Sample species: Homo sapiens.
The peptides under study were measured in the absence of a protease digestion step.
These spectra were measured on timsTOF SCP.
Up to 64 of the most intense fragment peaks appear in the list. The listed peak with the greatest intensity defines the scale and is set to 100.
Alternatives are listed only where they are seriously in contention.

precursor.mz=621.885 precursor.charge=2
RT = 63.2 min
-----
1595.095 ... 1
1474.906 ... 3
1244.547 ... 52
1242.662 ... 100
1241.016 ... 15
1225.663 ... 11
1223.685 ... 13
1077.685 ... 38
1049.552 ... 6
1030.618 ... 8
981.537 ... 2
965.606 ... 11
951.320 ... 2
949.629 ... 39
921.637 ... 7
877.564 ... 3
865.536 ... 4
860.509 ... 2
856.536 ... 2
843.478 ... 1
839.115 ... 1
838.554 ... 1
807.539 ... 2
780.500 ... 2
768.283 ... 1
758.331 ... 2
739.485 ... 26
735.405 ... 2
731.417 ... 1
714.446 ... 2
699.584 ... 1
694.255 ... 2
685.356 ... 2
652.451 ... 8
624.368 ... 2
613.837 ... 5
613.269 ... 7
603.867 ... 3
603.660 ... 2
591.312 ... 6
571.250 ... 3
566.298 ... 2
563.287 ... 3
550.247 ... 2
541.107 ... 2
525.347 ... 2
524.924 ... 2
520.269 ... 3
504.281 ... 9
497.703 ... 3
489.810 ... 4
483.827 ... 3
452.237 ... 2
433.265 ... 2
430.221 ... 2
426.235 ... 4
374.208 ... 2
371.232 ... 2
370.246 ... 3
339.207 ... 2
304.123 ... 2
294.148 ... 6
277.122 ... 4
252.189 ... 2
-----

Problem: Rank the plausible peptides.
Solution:
#1 VIGLRISPLQF: very high, 99%

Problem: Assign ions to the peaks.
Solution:
949.629: b9
1077.685: b10
739.485: b7
504.281: y4
652.451: b6
1030.618: y9
921.637: a9
591.312: y5
294.148: y2
426.235: int(SPLQ)
277.122: y2-NH3
370.246: b7^2
339.207: int(PLQ)
860.509: y7
843.478: y7-NH3